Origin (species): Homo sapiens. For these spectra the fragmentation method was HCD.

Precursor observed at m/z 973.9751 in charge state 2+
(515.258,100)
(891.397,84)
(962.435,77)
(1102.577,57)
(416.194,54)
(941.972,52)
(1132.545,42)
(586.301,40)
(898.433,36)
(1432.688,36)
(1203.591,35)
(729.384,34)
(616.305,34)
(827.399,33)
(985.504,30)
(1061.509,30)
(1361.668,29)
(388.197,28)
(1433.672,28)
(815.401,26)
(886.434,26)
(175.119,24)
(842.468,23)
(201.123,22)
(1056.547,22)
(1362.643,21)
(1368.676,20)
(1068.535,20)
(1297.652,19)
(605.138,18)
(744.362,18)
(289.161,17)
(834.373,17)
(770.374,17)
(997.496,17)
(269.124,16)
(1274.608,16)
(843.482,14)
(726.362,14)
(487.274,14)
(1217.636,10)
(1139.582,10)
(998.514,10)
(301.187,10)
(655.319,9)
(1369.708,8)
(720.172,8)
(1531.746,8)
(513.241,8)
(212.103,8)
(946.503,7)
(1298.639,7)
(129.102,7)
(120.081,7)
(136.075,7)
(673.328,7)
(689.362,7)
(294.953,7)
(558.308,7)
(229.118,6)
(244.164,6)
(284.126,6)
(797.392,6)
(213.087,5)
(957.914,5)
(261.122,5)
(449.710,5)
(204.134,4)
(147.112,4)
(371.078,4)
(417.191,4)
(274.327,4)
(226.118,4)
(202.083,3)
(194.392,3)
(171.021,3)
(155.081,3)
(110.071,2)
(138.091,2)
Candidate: PGGGFVASAAAVAGPEM[+15.9949]QTGR, 99%
Modifications: oxidation on M17 | Formula: C82H131N25O28S | Calculated monoisotopic mass: 1945.9316 Da | Explained intensity: 68% | Bonds covered: 14 of 20 | Organism: Homo sapiens | Residues the ladder does not order: P1-G2, P15-G20
Ions assigned: 515.26 is b6, 891.40 is y8, 962.44 is y9, 416.19 is b5, 941.97 is precursor-64(2+), 1132.55 is y11, 586.30 is b7, 898.43 is y9-64, 1432.69 is y15, 1203.59 is y12, 827.40 is y8-64, 985.50 is b12, 1061.51 is y10, 1361.67 is y14, 388.20 is a5, 815.40 is b10, 886.43 is b11, 175.12 is y1, 1056.55 is b13, 1368.68 is y15-64, 1068.54 is y11-64, 1297.65 is y14-64, 744.36 is b9, 834.37 is y7, 770.37 is y7-64, 269.12 is b4, 1274.61 is y13, 726.36 is b9-18, 1139.58 is y12-64, 655.32 is b8-18, 1531.75 is y16, 212.10 is b3, 120.08 is imm F, 673.33 is b8, 797.39 is b10-18, 226.12 is int. AGP, 155.08 is b2